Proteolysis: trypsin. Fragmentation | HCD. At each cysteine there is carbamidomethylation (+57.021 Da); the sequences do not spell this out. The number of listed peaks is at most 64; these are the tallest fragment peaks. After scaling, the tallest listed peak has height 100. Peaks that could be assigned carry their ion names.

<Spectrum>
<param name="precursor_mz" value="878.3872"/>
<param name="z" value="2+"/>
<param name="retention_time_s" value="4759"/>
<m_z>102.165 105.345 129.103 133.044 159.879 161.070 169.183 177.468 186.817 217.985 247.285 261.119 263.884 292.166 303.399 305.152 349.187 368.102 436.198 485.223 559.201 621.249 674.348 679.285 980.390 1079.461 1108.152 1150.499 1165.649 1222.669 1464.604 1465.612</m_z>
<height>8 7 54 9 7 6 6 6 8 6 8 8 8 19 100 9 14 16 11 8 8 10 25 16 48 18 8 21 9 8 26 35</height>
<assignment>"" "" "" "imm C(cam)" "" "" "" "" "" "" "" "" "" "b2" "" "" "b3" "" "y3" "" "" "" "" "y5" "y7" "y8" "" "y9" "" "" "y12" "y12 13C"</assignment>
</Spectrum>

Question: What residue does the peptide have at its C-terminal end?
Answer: Arginine, written R.

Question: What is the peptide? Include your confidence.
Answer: YKGPCAVWDNETCR
Reliability: 0.99
Other possibilities: none

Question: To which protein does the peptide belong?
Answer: Drosomycin (Drs, P41964), residues 33 to 46.

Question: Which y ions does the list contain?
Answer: y3, y5, y7, y8, y9 and y12.

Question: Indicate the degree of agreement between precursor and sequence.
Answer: Using the theoretical m/z of 878.3825, one obtains an error of +5.3 ppm.

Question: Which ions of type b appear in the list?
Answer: b2 and b3.